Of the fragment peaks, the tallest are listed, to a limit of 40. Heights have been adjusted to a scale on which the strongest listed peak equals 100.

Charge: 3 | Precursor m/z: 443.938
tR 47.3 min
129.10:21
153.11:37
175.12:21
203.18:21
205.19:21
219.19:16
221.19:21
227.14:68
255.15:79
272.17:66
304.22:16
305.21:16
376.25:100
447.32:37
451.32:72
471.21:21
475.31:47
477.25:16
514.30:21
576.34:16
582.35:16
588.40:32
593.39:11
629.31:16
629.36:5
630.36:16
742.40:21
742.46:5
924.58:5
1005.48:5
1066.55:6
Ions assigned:
mz,ion
175.12,y1
272.17,y2
514.30,y4
629.31,y5
742.40,y6
376.25,b1
475.31,b2
588.40,b3
255.15,y2-NH3
447.32,a2
305.21,cleaved tag
Best candidate: [+304.2054]-AVLLDLEPR
How sure: 99%
Other candidates: -
Molecular formula: C53[13C]7H104N15[15N]O17; Calculated monoisotopic mass: 1328.7971 Da; Share of listed intensity explained: 52%; Cleavages seen: 7 of 8; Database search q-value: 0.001; Measured neutral mass: 1328.792 Da

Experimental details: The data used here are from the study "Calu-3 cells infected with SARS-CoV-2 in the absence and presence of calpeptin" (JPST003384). The material is from Homo sapiens. Sample details: strain: Calu-3; material: cells. The protease used was trypsin. The mass spectrometer used for acquisition was TripleTOF 5600.